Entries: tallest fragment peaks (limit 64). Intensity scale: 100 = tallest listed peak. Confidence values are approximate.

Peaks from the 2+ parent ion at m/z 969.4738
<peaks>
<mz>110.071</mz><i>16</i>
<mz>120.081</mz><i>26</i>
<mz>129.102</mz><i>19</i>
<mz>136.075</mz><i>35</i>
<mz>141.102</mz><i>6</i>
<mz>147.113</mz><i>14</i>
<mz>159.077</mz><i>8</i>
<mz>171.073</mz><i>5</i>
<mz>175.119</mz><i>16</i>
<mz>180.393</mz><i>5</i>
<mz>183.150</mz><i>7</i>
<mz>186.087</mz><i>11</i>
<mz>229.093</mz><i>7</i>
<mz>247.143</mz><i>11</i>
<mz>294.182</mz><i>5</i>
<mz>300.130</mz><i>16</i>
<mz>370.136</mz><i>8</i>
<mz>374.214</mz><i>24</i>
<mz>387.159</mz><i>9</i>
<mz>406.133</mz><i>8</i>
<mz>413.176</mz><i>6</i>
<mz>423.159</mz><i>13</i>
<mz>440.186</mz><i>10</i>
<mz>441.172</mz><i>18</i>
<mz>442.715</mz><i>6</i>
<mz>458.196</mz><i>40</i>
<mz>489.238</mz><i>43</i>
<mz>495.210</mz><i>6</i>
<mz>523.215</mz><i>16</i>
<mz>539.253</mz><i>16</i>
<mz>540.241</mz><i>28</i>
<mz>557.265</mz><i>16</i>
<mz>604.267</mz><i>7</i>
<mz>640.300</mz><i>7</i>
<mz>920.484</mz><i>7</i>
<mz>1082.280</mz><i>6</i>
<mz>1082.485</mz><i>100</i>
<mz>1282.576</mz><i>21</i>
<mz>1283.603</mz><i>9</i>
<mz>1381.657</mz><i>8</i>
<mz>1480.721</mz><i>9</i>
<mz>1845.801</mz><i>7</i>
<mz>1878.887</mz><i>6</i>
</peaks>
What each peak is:
- 120.08: Imm-F
- 136.08: Imm-Y
- 159.08: b2
- 175.12: y1
- 186.09: int(AN)
- 229.09: int(NN)
- 300.13: int(ANN)
- 370.14: b4-NH3
- 374.21: y3
- 387.16: b4
- 440.19: b5-H2O
- 441.17: b5-NH3
- 458.20: b5
- 489.24: y4
- 539.25: b6-H2O
- 540.24: b6-NH3
- 557.27: b6
- 604.27: y5
- 1082.49: y9
- 1381.66: y12
- 1480.72: y13
Proposed sequence: SANNAVVTVPAYFN[Deamidated]DAQR
P(correct): 0.99
Competing matches: -
Formula: C84H128N24O29
Monoisotopic mass: 1936.9279 Da
Intensity explained: 69%
Bond coverage: 9 of 17
Source protein: Hsp70 family ATPase (DASC09_040250, A0AAV5QP65)
Residues: 159-176

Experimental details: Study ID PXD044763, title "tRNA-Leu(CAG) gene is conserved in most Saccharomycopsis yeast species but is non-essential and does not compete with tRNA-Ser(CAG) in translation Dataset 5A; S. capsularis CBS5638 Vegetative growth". Sample source (organism): Saccharomycopsis capsularis. Proteolysis was carried out with trypsin. The instrument in this experiment was Q Exactive. Fragment m/z values are singly charged equivalents where a charge could be assigned, and as recorded otherwise.